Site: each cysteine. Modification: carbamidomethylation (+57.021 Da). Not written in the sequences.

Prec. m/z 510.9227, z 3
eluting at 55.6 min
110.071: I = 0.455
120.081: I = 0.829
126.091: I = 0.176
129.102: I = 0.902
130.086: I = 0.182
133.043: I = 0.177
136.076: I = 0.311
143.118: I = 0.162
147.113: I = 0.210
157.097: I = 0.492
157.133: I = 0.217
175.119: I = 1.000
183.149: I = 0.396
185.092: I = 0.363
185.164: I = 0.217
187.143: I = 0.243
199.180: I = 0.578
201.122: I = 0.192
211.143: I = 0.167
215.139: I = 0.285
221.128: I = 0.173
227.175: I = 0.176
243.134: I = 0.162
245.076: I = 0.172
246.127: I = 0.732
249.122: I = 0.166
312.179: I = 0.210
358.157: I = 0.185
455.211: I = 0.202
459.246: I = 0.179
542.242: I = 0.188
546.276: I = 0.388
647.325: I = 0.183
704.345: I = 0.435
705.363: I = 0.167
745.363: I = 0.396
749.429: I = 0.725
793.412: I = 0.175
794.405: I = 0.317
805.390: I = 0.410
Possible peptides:
- SPIEDLATGTSFHR [99%]
Precursor error: -0.8 ppm | Cleavages seen: 9 of 13 | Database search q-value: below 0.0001
Fragment matches: 110.071 [imm(H)]; 120.081 [imm(F)]; 157.097 [a2]; 175.119 [y1]; 185.092 [b2]; 312.179 [y2]; 358.157 [internal IED]; 455.211 [internal PIED]; 459.246 [y3]; 542.242 [b5]; 546.276 [y4]; 647.325 [y5]; 704.345 [y6]; 805.390 [y7]

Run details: The origin of the sample is Phaeocystis antarctica. Protein digestion was performed with trypsin. Spectrometer: Q Exactive.